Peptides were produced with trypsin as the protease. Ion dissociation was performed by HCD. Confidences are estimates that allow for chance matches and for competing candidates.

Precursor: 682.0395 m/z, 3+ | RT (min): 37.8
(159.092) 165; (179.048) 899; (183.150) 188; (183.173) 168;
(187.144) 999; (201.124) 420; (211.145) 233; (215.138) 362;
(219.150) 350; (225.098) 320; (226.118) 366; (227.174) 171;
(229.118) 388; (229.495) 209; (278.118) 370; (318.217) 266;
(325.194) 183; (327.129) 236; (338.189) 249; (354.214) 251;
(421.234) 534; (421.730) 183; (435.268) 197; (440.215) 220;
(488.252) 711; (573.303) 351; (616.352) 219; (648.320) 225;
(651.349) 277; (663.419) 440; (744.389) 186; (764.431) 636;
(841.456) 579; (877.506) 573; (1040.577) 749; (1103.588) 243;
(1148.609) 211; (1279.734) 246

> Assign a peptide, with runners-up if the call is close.
- LDTLAHLLYYPQKPLVC[+57.0215] 0.99

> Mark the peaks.
179.05 is y1 | 183.15 is internal PL-CO | 187.14 is internal TL-CO | 201.12 is a2 | 211.15 is internal PL | 215.14 is internal TL | 226.12 is internal PQ | 227.17 is internal LL | 229.12 is b2 | 278.12 is y2 | 354.21 is internal PQK | 421.23 is y7++ | 440.22 is internal LYY | 488.25 is y4 | 616.35 is y5 | 651.35 is b6 | 663.42 is internal PQKPLV | 764.43 is b7 | 841.46 is y7 | 877.51 is b8 | 1040.58 is b9

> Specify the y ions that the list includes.
y1, y2, y4, y5 and y7.

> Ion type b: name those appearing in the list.
b2, b6, b7, b8 and b9.

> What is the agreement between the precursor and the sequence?
We calculate m/z 682.0360, so the error is +5.1 ppm.

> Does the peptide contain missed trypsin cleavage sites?
Missed cleavages: none.